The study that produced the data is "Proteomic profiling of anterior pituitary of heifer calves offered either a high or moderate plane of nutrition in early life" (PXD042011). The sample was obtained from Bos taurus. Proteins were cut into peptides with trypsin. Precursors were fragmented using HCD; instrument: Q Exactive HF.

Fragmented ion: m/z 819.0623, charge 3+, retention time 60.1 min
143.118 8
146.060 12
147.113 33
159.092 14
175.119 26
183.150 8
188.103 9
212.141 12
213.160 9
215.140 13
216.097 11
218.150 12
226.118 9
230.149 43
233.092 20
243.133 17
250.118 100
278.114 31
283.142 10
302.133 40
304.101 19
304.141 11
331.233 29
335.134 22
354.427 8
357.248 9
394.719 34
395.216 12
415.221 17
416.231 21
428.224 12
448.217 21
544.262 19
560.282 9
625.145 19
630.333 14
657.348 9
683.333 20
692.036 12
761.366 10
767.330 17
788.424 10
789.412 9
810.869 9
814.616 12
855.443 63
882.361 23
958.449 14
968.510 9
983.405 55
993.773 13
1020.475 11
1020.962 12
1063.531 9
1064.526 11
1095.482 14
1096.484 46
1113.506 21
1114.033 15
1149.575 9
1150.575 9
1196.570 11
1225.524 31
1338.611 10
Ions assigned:
mz,ion
175.119,y1
958.449,y7
1095.482,y8
1196.570,y9
1020.475,y17++
1113.506,y18++
230.149,b2
416.231,b3
212.141,b2-H2O
159.092,imm(W)
First choice: TKWGTIEVENTTHC[Carbamidomethyl]EFAYLR (prob. 90%)
Intensity explained: 16%; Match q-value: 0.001; Organism: Bos taurus; Order not shown by the fragments: T1-K2, G4-T11, C14-L19